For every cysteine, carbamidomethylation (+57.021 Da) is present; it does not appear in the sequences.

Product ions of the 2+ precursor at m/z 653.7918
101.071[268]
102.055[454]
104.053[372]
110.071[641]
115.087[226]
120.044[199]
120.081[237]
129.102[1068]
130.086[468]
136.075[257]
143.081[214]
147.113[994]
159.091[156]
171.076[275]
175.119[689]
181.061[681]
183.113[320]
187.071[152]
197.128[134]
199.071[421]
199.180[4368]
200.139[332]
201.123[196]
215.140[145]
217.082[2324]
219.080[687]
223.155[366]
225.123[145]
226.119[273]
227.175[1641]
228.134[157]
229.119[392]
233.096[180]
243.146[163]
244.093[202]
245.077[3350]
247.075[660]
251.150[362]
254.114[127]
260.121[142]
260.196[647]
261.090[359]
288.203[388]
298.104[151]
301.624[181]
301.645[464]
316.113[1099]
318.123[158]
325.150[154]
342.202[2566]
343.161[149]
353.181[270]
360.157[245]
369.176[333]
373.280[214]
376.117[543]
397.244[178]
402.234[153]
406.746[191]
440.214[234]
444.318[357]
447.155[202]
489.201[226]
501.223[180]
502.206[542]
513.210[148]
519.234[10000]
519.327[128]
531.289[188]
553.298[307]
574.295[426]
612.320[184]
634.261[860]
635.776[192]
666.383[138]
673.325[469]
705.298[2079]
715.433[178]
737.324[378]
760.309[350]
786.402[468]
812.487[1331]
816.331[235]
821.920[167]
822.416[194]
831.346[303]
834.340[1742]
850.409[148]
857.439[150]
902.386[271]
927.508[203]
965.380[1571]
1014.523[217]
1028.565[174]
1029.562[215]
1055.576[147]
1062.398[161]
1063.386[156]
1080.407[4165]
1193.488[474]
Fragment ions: 175.119 y(1) | 519.234 y(4) | 634.261 y(5) | 705.298 y(6) | 834.340 y(7) | 965.380 y(8) | 1080.407 y(9) | 1193.488 y(10) | 227.175 b(2) | 342.202 b(3) | 673.325 b(6) | 318.123 y(2)-NH3 | 501.223 y(4)-H2O | 502.206 y(4)-NH3 | 816.331 y(7)-H2O | 1062.398 y(9)-H2O | 1063.386 y(9)-NH3 | 199.180 a(2) | 187.071 AD internal | 201.123 LD-CO internal | 219.080 DM-CO internal | 229.119 LD internal | 233.096 ME-CO internal | 247.075 DM internal | 261.090 ME internal | 298.104 EAD-H2O internal | 316.113 EAD internal | 360.157 LDM internal | 376.117 DME internal | 447.155 DMEA internal | 489.201 LDME internal | 102.055 Imm-E | 104.053 Imm-M
Likeliest peptide: LLDMEADPSCR
Certainty: confident, 99%
Modifications: only the fixed ones | Formula: C52H87N15O20S2 | Theoretical neutral mass: 1305.5693 Da | Precursor error: -0.2 ppm | Share of listed intensity explained: 60% | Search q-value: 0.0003 | Measured neutral mass: 1305.569 Da

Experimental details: Material from Xenopus laevis was analysed. Experimental condition: material: calvaria bone (frontoparietal); time: stage NF60 (metamorphic tadpole). Digested with trypsin. Spectra from Q Exactive HF-X, fragmentation method HCD.